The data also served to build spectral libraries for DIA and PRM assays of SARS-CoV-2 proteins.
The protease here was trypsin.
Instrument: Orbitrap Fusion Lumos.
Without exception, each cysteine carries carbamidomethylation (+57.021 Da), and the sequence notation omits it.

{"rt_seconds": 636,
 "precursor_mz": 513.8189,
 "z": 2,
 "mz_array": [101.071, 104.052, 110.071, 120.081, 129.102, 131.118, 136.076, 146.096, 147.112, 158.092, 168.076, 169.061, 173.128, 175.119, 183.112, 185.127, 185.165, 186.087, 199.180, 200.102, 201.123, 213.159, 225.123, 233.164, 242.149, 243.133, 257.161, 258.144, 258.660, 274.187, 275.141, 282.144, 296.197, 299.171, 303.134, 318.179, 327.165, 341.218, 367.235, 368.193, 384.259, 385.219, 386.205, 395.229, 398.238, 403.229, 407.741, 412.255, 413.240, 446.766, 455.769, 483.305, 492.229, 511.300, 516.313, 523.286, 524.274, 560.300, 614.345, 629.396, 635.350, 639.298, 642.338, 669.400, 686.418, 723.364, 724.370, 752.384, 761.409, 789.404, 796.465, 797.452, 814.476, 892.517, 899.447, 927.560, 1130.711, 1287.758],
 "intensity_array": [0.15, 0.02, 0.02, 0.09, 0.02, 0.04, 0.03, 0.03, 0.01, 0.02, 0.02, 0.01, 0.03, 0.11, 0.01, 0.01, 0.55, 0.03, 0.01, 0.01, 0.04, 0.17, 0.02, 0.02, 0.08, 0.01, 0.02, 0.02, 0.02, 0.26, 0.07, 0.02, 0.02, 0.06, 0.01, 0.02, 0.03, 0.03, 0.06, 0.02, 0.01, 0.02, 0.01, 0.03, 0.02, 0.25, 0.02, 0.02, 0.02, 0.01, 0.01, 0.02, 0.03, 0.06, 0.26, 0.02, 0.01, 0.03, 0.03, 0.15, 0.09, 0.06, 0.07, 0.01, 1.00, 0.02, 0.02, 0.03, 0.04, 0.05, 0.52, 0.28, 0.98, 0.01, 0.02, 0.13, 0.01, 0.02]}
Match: VLQGLIEVR (99%)
Modified residues: none; Monoisotopic mass: 1025.6233 Da; Precursor mass error: -0.1 ppm; Intensity explained: 79%; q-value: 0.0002; Residues whose order the peaks leave open: none
Peak assignments: 101.07 -> immonium Q | 158.09 -> y1-NH3+ | 175.12 -> y1+ | 185.17 -> a2+ | 186.09 -> int QG | 213.16 -> b2+ | 225.12 -> int IE-H2O | 242.15 -> int LQ | 243.13 -> int IE | 257.16 -> y2-NH3+ | 258.66 -> y4++ | 274.19 -> y2+ | 299.17 -> int LQG | 341.22 -> b3+ | 385.22 -> y3-H2O+ | 386.21 -> y3-NH3+ | 398.24 -> b4+ | 403.23 -> y3+ | 407.74 -> y7++ | 412.26 -> int LQGL | 413.24 -> int GLIE | 455.77 -> y8-NH3++ | 516.31 -> y4+ | 629.40 -> y5+ | 686.42 -> y6+ | 796.47 -> y7-H2O+ | 797.45 -> y7-NH3+ | 814.48 -> y7+ | 927.56 -> y8+